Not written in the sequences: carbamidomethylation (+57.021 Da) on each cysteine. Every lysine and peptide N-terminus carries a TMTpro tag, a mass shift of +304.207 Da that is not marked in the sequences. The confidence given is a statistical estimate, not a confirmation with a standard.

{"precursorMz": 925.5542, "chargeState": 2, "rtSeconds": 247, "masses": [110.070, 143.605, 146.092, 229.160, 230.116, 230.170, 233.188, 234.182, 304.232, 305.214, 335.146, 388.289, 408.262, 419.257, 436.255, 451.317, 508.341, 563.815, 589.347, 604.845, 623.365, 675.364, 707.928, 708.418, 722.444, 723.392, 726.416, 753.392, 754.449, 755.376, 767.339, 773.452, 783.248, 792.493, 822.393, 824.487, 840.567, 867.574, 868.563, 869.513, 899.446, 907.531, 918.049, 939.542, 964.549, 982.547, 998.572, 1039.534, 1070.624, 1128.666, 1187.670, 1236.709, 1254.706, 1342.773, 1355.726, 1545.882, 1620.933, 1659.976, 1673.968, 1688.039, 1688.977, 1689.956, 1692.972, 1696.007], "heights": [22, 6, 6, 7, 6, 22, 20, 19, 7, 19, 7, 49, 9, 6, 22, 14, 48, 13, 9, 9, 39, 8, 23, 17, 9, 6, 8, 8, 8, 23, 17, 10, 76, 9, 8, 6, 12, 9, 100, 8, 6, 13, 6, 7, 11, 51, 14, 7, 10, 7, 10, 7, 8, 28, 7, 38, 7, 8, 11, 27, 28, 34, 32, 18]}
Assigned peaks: 451.317 y1 +K, 508.341 y2 +G, 623.365 y3 +D, 722.444 y4 +V, 982.547 y6 +PY, 707.928 y7²⁺ +K, 436.255 b1 +M, 868.563 b2 +K, 1128.666 b4 +PY, 1342.773 b6 +VD, 964.549 y6-H2O, 408.262 a1, 840.567 a2, 792.493 int KPYV, 305.214 cleaved tag
Match: MKPYVDGK
Est. probability: 99%
Runners-up: -
PTMs: only the fixed ones; Calculated mass: 1849.0953 Da; Precursor mass error: -0.8 ppm; From protein: Spectrin alpha chain, non-erythrocytic 1 (SPTAN1, Q13813); Location: 2445-2452; Protein's organism: Homo sapiens

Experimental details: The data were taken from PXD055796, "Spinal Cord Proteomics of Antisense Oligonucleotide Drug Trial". The specimen is from Homo sapiens. The sample: run type: fraction series; material: spinal cord tissue; extract: high-pH reversed-phase peptide fraction; fraction: 25. The digestion used trypsin. Acquisition: HCD on Orbitrap Astral.